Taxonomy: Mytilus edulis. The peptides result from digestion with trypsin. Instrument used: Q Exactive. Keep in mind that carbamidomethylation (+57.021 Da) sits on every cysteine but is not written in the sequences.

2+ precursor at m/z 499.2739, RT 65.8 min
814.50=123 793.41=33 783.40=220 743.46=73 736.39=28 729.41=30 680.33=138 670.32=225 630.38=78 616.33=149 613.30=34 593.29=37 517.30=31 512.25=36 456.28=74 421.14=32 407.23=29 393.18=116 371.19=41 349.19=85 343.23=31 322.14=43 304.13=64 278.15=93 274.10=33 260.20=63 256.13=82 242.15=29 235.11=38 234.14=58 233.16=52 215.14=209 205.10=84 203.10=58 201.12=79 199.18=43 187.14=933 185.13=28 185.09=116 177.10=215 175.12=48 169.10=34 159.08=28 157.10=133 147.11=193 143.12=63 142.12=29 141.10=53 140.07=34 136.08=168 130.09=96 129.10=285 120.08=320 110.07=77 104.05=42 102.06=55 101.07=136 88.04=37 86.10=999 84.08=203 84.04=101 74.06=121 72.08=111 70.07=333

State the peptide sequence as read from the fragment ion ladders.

The neutral mass of the precursor (m/z 499.2739, 2+) is 996.533 Da.

y series, C-terminal end first, starting from the mass of water plus a proton (19.018):
y1 147.11: +128.09 = K
y2 278.15: +131.04 = M
y3 349.19: +71.04 = A
y4 512.25: +163.06 = Y
y5 613.30: +101.05 = T
y6 670.32: +57.02 = G
y7 783.40: +113.08 = L/I
What remains between the final y ion and the whole peptide (MH+)? 214.14 = a gap consistent with L/I + T

These steps get as far as (214.14 Da)LGTYAMK, leaving the gaps open. L stands for leucine or isoleucine, which have the same mass.

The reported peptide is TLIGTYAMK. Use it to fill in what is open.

Gap 214.14 -> TL (214.132)
Its calculated mass is 996.531 Da, and the precursor gives 996.533.

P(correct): 99%
Identified fragments:
m/z 74.06: a1
m/z 84.08: Imm-K-NH3
m/z 86.10: Imm-L/I
m/z 104.05: Imm-M
m/z 129.10: y1-H2O
m/z 130.09: y1-NH3
m/z 136.08: Imm-Y
m/z 147.11: y1
m/z 159.08: internal GT
m/z 187.14: a2
m/z 215.14: b2
m/z 235.11: internal YA
m/z 278.15: y2
m/z 304.13: internal GTY-H2O
m/z 322.14: internal GTY
m/z 349.19: y3
m/z 393.18: internal GTYA
m/z 512.25: y4
m/z 613.30: y5
m/z 670.32: y6
m/z 783.40: y7